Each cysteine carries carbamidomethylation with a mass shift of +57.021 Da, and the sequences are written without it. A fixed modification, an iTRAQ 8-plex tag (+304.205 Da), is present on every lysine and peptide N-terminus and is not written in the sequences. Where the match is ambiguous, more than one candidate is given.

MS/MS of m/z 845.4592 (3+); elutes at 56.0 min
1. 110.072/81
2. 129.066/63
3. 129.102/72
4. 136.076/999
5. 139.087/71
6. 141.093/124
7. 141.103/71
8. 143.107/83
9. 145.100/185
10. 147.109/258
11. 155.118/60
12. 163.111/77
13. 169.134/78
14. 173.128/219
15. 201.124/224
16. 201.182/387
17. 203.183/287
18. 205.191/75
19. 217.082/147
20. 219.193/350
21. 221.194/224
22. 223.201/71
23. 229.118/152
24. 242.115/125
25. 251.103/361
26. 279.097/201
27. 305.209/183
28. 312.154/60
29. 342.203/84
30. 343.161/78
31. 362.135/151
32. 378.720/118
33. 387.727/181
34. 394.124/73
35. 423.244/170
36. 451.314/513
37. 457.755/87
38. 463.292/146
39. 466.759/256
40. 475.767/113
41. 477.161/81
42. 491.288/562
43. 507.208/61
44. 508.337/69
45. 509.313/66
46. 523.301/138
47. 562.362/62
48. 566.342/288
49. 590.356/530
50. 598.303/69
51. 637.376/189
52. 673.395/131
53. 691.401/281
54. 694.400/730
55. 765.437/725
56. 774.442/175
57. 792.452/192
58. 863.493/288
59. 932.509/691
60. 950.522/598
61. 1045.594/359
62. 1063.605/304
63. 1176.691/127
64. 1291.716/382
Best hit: WVTTASLLDYDTVAGADK [99%]
Calculated mass: 2533.3525 Da; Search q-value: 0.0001; From protein: Splicing factor 3B subunit 3 (SF3B3, A0A452FB80); Taxon: Capra hircus; Measured neutral mass: 2533.356 Da
Peak identities:
- y1, 451.314
- y2, 566.342
- y3, 637.376
- y4, 694.400
- y5, 765.437
- b1, 491.288
- b2, 590.356
- b3, 691.401
- b4, 792.452
- b5, 863.493
- b6, 950.522
- b7, 1063.605
- b8, 1176.691
- b9, 1291.716
- b3-H2O, 673.395
- b4-H2O, 774.442
- b6-H2O, 932.509
- b7-H2O, 1045.594
- a1, 463.292
- a2, 562.362
- internal AG, 129.066
- internal VT-CO, 173.128
- internal VT, 201.124
- internal DT, 217.082
- internal LD, 229.118
- internal DY-CO, 251.103
- internal DY, 279.097
- internal LLD, 342.203
- internal DYD, 394.124
- internal LDYD, 507.208
- Y immonium, 136.076
- whole tag, 305.209

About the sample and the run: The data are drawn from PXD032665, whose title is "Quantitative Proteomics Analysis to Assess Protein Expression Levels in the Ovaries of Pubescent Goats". Sample organism: Capra hircus. The sample was digested using trypsin. Instrument of acquisition: Q Exactive HF.